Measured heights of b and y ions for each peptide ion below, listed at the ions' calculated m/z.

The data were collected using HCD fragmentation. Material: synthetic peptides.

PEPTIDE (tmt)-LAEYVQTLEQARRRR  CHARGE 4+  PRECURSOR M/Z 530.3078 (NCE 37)
175.119 39 y1
281.511 3 y6 3+
331.220 2 y2
343.254 8 b1
362.220 1 y8 3+
395.902 2 y9 3+
414.291 16 b2
421.763 4 y6 2+
438.588 7 y10 3+
471.611 6 y11 3+
487.321 1 y3
525.966 3 y12 3+
542.826 13 y8 2+
543.334 100 b3
592.659 1 y14 3+
593.350 34 y9 2+
648.704 2 b14 3+
657.379 40 y10 2+
706.397 68 b4
706.913 7 y11 2+
788.445 1 y12 2+
805.466 12 b5
888.485 1 y14 2+
933.524 1 b6

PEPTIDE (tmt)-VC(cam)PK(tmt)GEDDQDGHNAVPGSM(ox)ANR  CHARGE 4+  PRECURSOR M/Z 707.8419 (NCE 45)
175.119 35 y1
289.162 5 y2
326.148 5 y6 2+
329.239 42 b1
360.199 14 y3
374.674 5 y7 2+
472.294 40 b4 2+
489.269 33 b2
500.804 9 b5 2+
565.326 23 b6 2+
599.626 12 b12 3+
622.839 51 b7 2+
637.640 12 b13 3+
651.288 12 y6
680.353 88 b8 2+
744.382 19 b9 2+
748.341 37 y7
801.895 95 b10 2+
830.406 100 b11 2+
847.409 2 y8
898.936 5 b12 2+
918.446 5 y9
1032.489 5 y10
1089.536 5 b16 2+

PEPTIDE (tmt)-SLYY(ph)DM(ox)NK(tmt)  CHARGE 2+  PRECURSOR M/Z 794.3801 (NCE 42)
317.202 100 b1
376.276 40 y1
430.286 74 b2
490.319 30 y2
593.350 45 b3
637.354 5 y3
836.379 16 b4
951.406 36 b5

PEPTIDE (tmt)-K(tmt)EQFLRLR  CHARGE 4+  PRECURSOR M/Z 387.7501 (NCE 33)
175.119 45 y1
222.656 1 y3 2+
279.198 4 y4 2+
288.203 27 y2
294.218 20 b1 2+
352.732 4 y5 2+
358.739 57 b2 2+
416.761 29 y6 2+
420.932 33 b6 3+
422.768 100 b3 2+
481.283 13 y7 2+
496.302 40 b4 2+
552.845 11 b5 2+
557.388 2 y4
687.437 13 b7 2+

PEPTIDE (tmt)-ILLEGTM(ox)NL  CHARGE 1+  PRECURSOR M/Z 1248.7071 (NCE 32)
246.145 1 y2
343.254 69 b1
393.180 3 y3
456.338 97 b2
569.422 82 b3
680.292 2 y6
698.465 100 b4
755.486 34 b5
793.376 2 y7
856.534 43 b6
906.460 2 y8
1003.570 6 b7
1117.612 7 b8

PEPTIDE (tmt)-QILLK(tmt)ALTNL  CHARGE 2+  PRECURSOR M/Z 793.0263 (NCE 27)
246.145 4 y2
347.193 5 y3
358.229 38 b1
460.277 3 y4
471.313 25 b2
527.873 37 b5 2+
531.314 3 y5
563.392 30 b6 2+
584.397 19 b3
619.934 100 b7 2+
670.458 96 b8 2+
697.481 17 b4
727.479 72 b9 2+
888.572 14 y6
1001.656 10 y7
1054.739 4 b5
1114.740 13 y8
1227.824 11 y9
1238.860 2 b7

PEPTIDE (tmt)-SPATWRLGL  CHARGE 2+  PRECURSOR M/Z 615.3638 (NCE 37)
132.102 8 y1
189.123 17 y2
302.207 6 y3
317.202 100 b1
414.255 1 b2
458.309 7 y4
464.764 61 b6 2+
485.292 27 b3
521.306 6 b7 2+
549.817 9 b8 2+
586.340 72 b4
644.388 10 y5
745.436 10 y6
772.419 13 b5
816.473 8 y7
913.525 88 y8

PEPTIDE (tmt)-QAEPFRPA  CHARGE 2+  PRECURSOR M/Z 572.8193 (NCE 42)
187.108 49 y2
343.209 5 y3
358.229 42 b1
429.266 41 b2
479.769 21 b6 2+
558.308 100 b3
587.330 51 y5
655.361 10 b4
716.373 6 y6
787.410 13 y7
802.430 17 b5

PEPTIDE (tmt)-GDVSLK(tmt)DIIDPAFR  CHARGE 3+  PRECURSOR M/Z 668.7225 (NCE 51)
175.119 48 y1
287.192 5 b1
322.187 7 y2
393.224 3 y3
402.219 55 b2
490.277 100 y4
501.287 16 b3
529.834 3 b6 2+
587.348 29 b7 2+
588.319 23 b4
643.890 2 b8 2+
701.403 6 b5
757.945 1 b10 2+
831.472 1 y7

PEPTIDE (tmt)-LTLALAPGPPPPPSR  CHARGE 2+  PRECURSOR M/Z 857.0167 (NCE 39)
175.119 14 y1
343.254 65 b1
359.204 6 y3
374.211 3 y7 2+
444.302 67 b2
451.248 1 y9 2+
456.257 14 y4
553.309 19 y5
557.386 55 b3
628.423 100 b4
650.362 13 y6
741.507 64 b5
747.415 17 y7
804.436 10 y8
812.544 58 b6
901.489 75 y9
966.619 21 b8
972.526 29 y10
1085.610 19 y11
1156.647 21 y12
1269.731 12 y13
1370.779 18 y14